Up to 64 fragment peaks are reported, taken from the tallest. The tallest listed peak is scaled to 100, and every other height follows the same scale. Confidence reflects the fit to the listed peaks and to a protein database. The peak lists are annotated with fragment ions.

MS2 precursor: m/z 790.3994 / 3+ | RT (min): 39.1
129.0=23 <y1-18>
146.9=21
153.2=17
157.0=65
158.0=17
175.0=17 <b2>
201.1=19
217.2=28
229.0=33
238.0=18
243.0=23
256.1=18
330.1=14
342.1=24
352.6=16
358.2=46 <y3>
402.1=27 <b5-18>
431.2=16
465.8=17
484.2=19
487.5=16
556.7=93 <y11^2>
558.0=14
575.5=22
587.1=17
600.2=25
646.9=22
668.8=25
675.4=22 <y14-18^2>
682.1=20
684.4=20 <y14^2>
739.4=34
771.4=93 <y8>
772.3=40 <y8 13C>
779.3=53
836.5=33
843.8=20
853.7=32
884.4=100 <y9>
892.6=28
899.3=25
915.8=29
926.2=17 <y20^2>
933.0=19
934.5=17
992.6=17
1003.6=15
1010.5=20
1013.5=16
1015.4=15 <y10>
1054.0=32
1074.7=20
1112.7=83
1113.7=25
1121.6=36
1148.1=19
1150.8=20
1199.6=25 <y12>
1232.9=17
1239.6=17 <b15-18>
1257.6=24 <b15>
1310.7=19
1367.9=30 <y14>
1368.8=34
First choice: SSSSAVGGKGIAPASPMLGNAGNPNK
Confidence: very likely
Alternatives: none close
Modifications: none
Elemental formula: C98H165N31O35S
Matched intensity: 34%
Precursor neutral mass: 2368.176 Da
Order not fixed by the main ion series: S3-V6, G7-A12, P13-A14, G19-N23, P24-K26

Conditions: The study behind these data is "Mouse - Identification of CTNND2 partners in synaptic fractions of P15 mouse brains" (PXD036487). Sample: Mus musculus. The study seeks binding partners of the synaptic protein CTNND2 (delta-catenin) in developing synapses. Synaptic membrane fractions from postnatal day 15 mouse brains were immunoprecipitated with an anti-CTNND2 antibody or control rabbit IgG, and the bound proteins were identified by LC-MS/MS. Conditions of this sample: strain: Swiss; material: brain synaptic membrane fraction; time: postnatal day 15. Enzyme used for proteolysis: trypsin. The instrument in this experiment was Orbitrap Fusion; ions were fragmented by HCD. Fragment masses are of low resolution, good to about 0.5 m/z.